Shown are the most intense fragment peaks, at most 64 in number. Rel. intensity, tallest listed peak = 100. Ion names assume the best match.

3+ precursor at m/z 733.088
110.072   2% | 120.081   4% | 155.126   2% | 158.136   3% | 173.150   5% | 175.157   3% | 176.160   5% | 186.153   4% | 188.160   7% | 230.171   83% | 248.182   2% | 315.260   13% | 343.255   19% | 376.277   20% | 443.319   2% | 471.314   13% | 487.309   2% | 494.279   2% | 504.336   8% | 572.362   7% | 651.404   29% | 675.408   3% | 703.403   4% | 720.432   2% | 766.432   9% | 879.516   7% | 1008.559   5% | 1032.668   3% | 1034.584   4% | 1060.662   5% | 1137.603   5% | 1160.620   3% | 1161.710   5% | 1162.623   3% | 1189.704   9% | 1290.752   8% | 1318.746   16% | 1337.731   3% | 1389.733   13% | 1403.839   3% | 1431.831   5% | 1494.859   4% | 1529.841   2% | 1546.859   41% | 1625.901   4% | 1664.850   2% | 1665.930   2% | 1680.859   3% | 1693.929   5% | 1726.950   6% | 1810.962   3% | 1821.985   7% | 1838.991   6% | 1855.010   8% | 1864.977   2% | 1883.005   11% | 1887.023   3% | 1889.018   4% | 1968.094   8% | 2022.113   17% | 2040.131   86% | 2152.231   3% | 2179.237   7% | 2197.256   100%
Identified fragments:
376.28  y1
504.34  y2
651.40  y3
766.43  y4
879.52  y5
1008.56  y6
1137.60  y7
1494.86  y8
1625.90  y9
1726.95  y10
1855.01  y11
343.26  b1
471.31  b2
572.36  b3
703.40  b4
1060.66  b5
1189.70  b6
1318.75  b7
1431.83  b8
1546.86  b9
1693.93  b10
1821.99  b11
487.31  y2-NH3
1529.84  b9-NH3
315.26  a1
443.32  a2
675.41  a4
1032.67  a5
1161.71  a6
1290.75  a7
1403.84  a8
1665.93  a10
2197.26  p
120.08  Imm-F
230.17  tag ion
Ranked matches:
1. (tmt)-LQTMK(tmt)EELDFQK(tmt) | 99%
Chemical formula: C90[13C]12H168N19[15N]3O28S
Theoretical neutral mass: 2196.2433 Da
Intensity explained: 68%
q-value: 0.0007
Protein: Prelamin-A/C (LMNA, P02545)
Residues: 197-208
Protein's organism: Homo sapiens
Measured neutral mass: 2196.242 Da
Stretches of unproven order: none

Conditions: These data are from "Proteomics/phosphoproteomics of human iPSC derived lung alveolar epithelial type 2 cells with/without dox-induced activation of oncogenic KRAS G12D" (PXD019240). Species sampled: Homo sapiens. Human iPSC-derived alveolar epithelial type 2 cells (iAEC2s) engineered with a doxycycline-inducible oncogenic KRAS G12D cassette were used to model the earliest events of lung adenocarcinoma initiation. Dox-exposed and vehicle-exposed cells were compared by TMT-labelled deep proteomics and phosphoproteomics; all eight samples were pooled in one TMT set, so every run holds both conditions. Sample conditions: strain: iPSC line with NKX2-1 GFP and SFTPC tdTomato reporters; material: iPSC-derived alveolar epithelial type 2 cells; genotype: doxycycline-inducible KRAS G12D in AAVS1; extract: whole proteome; tmt mix: doxycycline vs vehicle. The peptides result from digestion with trypsin. Data acquired on Q Exactive HF-X. Where isotope peaks gave a fragment's charge, it was converted to its singly charged m/z.